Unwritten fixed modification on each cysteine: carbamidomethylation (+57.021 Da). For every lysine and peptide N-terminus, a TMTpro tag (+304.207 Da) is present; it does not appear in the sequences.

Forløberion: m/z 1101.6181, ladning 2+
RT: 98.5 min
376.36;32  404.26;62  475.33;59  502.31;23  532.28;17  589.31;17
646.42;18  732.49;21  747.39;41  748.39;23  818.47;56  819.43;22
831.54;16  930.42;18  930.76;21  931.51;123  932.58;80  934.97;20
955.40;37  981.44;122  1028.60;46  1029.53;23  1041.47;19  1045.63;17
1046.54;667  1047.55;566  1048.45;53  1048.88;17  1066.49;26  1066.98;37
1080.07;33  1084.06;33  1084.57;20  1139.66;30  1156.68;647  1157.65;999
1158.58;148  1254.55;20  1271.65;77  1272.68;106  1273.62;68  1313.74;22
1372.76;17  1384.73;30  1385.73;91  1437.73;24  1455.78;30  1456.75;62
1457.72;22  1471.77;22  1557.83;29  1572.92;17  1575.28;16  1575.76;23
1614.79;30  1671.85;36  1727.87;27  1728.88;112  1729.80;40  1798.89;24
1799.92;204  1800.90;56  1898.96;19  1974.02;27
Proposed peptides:
1. VAGGGTALDPEVVTELLTR 0.99
Chemical formula: C90[13C]7H165N23[15N]2O32; Theoretical neutral mass: 2201.2228 Da; Mass error: -0.5 ppm; Explained intensity: 55%; Bonds covered: 13 of 18; From protein: Putative two-component system response regulator (KY5_3156c, A0A291Q9R4); Protein positions: 123-141; Observed mass: 2201.222 Da
Fragment ions: a1 = 376.36, b1 = 404.26, b2 = 475.33, y4 = 502.31, b3 = 532.28, b4 = 589.31, b5 = 646.42, y6 = 732.49, b6 = 747.39, b6 isotope = 748.39, b7 = 818.47, b7 isotope = 819.43, y7 = 831.54, b8 = 931.51, b8 isotope = 932.58, b9-H2O = 1028.60, b9-H2O isotope = 1029.53, b9 = 1046.54, b9 isotope = 1047.55, y10-NH3 = 1139.66, y10 = 1156.68, y11 = 1271.65, b11 = 1272.68, b11 isotope = 1273.62, y12 = 1384.73, y13-H2O = 1437.73, y13 = 1455.78, y17 = 1727.87, y18 = 1798.89

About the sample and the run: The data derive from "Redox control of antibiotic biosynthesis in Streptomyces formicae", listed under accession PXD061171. Organism(s): Streptomyces formicae. Sample conditions: material: whole-cell biomass; medium: SFM agar; time: 5 days growth. The digesting enzyme was trypsin. Which instrument and fragmentation? Orbitrap Eclipse and CID. Expect fragment mass errors of up to 0.5 m/z.